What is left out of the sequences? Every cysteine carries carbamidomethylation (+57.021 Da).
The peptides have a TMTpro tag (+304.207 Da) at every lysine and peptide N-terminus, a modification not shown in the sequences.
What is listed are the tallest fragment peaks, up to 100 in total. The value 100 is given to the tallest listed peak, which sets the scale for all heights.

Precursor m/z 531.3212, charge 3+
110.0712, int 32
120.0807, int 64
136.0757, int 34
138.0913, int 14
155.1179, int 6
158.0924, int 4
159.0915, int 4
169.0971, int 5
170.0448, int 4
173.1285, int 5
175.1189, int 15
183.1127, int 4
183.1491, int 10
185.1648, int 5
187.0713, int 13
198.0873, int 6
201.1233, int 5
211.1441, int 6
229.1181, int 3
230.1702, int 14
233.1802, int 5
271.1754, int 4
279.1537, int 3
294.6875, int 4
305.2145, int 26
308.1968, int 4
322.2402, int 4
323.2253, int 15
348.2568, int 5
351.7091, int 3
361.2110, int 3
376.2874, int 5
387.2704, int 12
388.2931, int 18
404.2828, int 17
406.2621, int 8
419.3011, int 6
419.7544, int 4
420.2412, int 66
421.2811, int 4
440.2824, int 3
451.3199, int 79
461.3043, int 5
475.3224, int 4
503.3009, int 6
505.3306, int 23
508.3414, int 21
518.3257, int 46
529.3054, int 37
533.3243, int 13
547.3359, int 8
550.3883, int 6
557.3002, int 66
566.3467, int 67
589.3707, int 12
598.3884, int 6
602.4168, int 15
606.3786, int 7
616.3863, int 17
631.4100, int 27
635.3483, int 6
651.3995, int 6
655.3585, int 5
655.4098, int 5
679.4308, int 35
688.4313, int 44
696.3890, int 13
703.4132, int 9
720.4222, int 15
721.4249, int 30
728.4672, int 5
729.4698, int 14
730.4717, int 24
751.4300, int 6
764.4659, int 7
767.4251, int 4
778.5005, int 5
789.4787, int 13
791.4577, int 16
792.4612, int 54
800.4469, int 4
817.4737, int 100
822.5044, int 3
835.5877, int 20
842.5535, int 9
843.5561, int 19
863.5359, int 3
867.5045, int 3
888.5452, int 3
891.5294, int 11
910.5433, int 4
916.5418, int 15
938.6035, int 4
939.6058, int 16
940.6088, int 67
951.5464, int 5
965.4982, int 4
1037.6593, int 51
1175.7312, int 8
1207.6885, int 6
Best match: DHPPLLLDVLR (99%)
Modifications: only the fixed ones
Chemical formula: C67[13C]7H123N17[15N]2O19
Bonds covered: 8 of 10
Neutral mass: 1590.942 Da
Order not fixed by the main ion series: L7-D8, V9-L10
Labelled peaks: y1 (175.12) | y3 (387.27) | y5^2+ (308.20) | y6 (728.47) | y7^2+ (421.28) | y8 (938.60) | b1 (420.24) | b2 (557.30) | b2^2+ (279.15) | y1-NH3 (158.09) | y2-NH3 (271.18) | a2 (529.31) | imm. H (110.07) | tag ion (305.21)

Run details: Derived from Rattus norvegicus. Sample conditions: material: hippocampus; time: young adult (8 weeks old at start); tmt mix: ethanol gavage and water gavage rats; fraction: 6. The proteins had been digested by trypsin. Recorded on Q Exactive HF.